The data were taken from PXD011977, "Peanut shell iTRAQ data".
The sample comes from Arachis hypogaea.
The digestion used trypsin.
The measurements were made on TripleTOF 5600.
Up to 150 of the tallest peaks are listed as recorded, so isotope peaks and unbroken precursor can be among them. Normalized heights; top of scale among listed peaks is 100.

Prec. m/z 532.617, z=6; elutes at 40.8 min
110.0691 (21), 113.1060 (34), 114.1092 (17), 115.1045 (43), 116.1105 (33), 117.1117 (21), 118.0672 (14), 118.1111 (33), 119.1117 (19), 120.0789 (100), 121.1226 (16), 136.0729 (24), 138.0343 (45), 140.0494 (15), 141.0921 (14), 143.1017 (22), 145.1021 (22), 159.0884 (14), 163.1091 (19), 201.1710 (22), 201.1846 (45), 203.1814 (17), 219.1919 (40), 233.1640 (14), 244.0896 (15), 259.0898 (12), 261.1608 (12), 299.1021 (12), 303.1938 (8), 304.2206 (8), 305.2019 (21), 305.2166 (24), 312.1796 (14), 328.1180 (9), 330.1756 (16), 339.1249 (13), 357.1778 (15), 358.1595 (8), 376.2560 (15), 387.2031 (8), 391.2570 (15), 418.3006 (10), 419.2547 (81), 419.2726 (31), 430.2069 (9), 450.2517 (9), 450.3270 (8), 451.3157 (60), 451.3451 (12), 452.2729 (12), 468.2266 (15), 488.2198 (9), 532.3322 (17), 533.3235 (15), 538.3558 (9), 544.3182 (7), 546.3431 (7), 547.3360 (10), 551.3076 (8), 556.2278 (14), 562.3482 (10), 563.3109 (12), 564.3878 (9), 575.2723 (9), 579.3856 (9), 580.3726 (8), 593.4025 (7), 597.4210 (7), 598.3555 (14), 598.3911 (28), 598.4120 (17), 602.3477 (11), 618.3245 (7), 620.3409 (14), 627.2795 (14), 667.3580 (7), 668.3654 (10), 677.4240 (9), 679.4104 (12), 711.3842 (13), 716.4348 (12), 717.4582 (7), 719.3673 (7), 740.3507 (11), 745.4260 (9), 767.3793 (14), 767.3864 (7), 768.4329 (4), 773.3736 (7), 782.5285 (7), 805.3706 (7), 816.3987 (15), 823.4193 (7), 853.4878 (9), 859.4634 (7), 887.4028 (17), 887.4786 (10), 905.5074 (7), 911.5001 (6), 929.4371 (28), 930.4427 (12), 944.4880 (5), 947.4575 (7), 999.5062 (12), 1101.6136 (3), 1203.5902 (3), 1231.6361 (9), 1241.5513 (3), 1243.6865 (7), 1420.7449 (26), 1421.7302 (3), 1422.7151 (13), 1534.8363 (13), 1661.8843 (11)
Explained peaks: 451.32 y1 +K[iTRAQ8plex] | 579.39 y2 +Q | 716.43 y3 +H | 853.49 y4 +H | 1101.61 y6 +FT | 551.31 y6++ | 667.36 y8++ +TM | 1420.74 y9 +S | 1661.88 y11 +QI | 419.25 b1 +[iTRAQ8plex]-N | 562.35 y2-NH3 | 929.44 b7-H2O | 391.26 a1 | 357.18 IQD internal | 110.07 immonium H | 113.11 tag reporter | 114.11 tag reporter | 115.10 tag reporter | 116.11 tag reporter | 117.11 tag reporter | 118.11 tag reporter | 119.11 tag reporter | 121.12 tag reporter | 930.44 b7-H2O iso1
Peptide matches:
1) [iTRAQ8plex]-NPDDGGSIIQDLQISTMFTHHQK[iTRAQ8plex]: 90%
Chemical formula: C124[13C]14H220N38[15N]2O44S
Theoretical neutral mass: 3189.6338 Da
Explained intensity: 30%
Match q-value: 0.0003
Precursor neutral mass: 3189.658 Da
Residues the ladder does not order: P2-L12, Q13-I14, T16-M17, F18-T19